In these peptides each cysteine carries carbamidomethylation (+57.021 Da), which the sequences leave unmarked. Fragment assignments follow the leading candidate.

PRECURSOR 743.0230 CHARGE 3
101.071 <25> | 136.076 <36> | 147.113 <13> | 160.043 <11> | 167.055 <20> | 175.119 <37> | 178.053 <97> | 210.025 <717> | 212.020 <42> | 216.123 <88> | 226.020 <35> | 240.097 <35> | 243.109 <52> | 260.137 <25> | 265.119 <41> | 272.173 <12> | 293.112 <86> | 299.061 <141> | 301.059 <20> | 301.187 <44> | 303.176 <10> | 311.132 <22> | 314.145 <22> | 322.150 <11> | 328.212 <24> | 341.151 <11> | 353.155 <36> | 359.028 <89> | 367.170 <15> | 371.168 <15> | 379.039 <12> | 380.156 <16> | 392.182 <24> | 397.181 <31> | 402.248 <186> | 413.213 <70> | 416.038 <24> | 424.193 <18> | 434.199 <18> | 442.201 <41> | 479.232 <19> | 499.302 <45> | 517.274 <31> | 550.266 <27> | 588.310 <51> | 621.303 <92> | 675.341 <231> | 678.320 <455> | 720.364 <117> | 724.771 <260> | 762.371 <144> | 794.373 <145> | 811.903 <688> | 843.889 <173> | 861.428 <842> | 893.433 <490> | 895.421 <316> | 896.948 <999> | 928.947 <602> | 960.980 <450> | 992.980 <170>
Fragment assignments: 175.119 y1, 303.176 y3, 402.248 y4, 517.274 y5, 588.310 y6, 675.341 y7, 895.421 y9, 794.373 y14++, 843.889 y15++, 893.433 y16++, 928.947 y17++, 992.980 y18++, 243.109 b3, 371.168 b4, 442.201 b5, 811.903 y15-CH4SO++, 861.428 y16-CH4SO++, 896.948 y17-CH4SO++, 960.980 y18-CH4SO++, 353.155 b4-H2O, 424.193 b5-H2O, 314.145 internal-GQQ, 101.071 Imm-Q, 136.076 Imm-Y
First choice: GGQQAVVRYPM[Oxidation]EGYSADVAGR
Certainty: confident
Chemical formula: C94H147N29O32S
Calculated monoisotopic mass: 2226.0488 Da
Precursor mass error: -0.7 ppm
Backbone bonds with an ion: 12 of 20
Protein: Squalene monooxygenase (CHLRE_17g734644v5, A0A2K3CR99)
Protein positions: 108-128
Protein's organism: Chlamydomonas reinhardtii

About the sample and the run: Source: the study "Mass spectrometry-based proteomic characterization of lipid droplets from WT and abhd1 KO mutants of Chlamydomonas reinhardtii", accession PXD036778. Sampled organism(s): Chlamydomonas reinhardtii. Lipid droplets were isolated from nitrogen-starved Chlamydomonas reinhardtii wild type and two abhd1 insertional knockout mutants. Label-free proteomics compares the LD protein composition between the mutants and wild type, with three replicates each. Lipid droplets isolated by sucrose gradient flotation from French-press lysed N-starved cells, detergent and salt washed, trypsin digested, nanoLC-MS/MS on Q Exactive HF, label-free. Experimental condition: material: isolated lipid droplets; treatment: nitrogen starvation; genotype: wild type. Digestion protease: trypsin. Data were collected on Q Exactive HF.